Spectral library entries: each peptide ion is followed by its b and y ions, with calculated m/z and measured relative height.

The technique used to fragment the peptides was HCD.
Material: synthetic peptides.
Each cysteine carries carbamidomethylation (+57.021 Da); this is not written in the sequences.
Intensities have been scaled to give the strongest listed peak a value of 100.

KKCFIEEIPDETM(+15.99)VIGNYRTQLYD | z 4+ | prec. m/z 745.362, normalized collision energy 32
745.86; 100 <b_12++>,
297.11; 97 <y_2>,
1129.53; 63 <y_9>,
819.38; 63 <b_13++>,
1048.55; 62 <b_8>,
129.10; 62 <b_2++>,
868.92; 43 <b_14++>,
134.04; 39 <y_1>,
524.78; 23 <b_8++>,
935.47; 23 <b_7>,
630.82; 22 <b_10++>,
468.24; 22 <b_7++>,
806.42; 21 <b_6>,
695.34; 20 <b_11++>,
677.38; 17 <b_5>,
1242.61; 16 <y_10>,
958.46; 14 <y_7>,
795.40; 11 <y_6>,
1072.51; 10 <y_8>,
564.30; 9 <b_4>,
410.19; 8 <y_3>,
546.59; 7 <b_13+++>,
1285.12; 7 <b_21++>,
573.30; 6 <b_9++>

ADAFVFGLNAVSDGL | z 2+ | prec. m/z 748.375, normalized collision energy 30
189.12; 100 <y_2>,
258.11; 84 <b_3>,
405.18; 70 <b_4>,
504.25; 53 <b_5>,
132.10; 50 <y_1>,
391.18; 45 <y_4>,
1006.50; 31 <b_10>,
304.15; 24 <y_3>,
187.07; 23 <b_2>,
490.25; 22 <y_5>,
675.33; 16 <y_7>,
992.50; 15 <y_10>,
561.29; 13 <y_6>,
651.31; 12 <b_6>,
821.42; 12 <b_8>,
708.34; 9 <b_7>,
935.46; 8 <b_9>,
845.44; 7 <y_9>,
788.41; 5 <y_8>

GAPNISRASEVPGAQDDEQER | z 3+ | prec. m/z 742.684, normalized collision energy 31
572.75; 100 <y_10++>,
1144.49; 77 <y_10>,
983.49; 64 <b_10>,
1082.56; 41 <b_11>,
1047.43; 32 <y_9>,
791.32; 25 <y_6>,
676.29; 23 <y_5>,
561.26; 19 <y_4>,
919.38; 18 <y_7>,
226.12; 13 <b_3>,
887.40; 12 <y_16++>,
990.41; 11 <y_8>,
175.12; 11 <y_1>,
1049.49; 11 <y_19++>,
1000.97; 8 <y_18++>,
432.22; 6 <y_3>,
943.95; 6 <y_17++>,
854.45; 4 <b_9>,
129.07; 4 <b_2>,
304.16; 4 <y_2>,
622.28; 4 <y_11++>,
492.25; 3 <b_10++>,
590.31; 3 <b_12++>,
460.19; 2 <y_7++>,
654.34; 2 <b_14++>,
453.25; 2 <b_5>

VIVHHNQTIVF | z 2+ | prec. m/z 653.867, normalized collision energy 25
521.79; 100 <b_9++>,
465.25; 89 <b_8++>,
571.33; 57 <b_10++>,
265.15; 35 <y_2>,
1042.58; 18 <b_9>,
213.16; 10 <b_2>,
414.73; 9 <b_7++>,
929.50; 9 <b_8>,
166.09; 7 <y_1>,
828.45; 4 <b_7>,
586.35; 3 <b_5>,
1141.65; 2 <b_10>,
1094.57; 2 <y_9>,
547.79; 2 <y_9++>,
700.39; 2 <b_6>,
449.29; 2 <b_4>,
995.51; 1 <y_8>,
378.24; 1 <y_3>,
312.23; 1 <b_3>,
479.29; 1 <y_4>,
858.45; 1 <y_7>,
607.34; 1 <y_5>,
604.33; 1 <y_10++>,
498.26; 1 <y_8++>,
721.39; 1 <y_6>